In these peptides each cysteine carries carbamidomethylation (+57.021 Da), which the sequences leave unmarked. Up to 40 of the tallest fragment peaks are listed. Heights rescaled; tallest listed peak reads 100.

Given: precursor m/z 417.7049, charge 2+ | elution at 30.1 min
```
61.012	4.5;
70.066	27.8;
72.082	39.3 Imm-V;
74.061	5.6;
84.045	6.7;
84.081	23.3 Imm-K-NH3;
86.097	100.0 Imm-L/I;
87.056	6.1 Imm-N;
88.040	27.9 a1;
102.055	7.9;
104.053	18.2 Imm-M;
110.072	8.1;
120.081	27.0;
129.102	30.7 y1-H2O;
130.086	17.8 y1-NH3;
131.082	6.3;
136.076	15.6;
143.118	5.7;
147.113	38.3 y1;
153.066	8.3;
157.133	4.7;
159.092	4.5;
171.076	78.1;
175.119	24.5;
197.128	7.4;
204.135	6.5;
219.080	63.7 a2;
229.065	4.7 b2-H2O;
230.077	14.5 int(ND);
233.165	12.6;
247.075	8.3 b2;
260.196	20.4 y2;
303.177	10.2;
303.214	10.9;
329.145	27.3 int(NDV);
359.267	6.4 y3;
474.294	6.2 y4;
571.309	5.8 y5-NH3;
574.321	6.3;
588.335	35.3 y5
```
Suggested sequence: DMNDVLK
Probability correct: 0.99
Modified residues: none
Bonds covered: 5 of 6
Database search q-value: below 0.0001
Protein: DUF4139 domain-containing protein (MXAN_0657, Q1DEJ8)
Residues: 53-59
Species: Myxococcus xanthus
Precursor neutral mass: 833.395 Da
Order taken from the database: D1-M2

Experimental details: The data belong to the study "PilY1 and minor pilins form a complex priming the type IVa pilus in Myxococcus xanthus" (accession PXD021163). Sample origin: Myxococcus xanthus DK 1622. Experimental condition: strain: DK1622 derivative. Cleaved with trypsin. Tandem mass spectra were obtained on Q Exactive.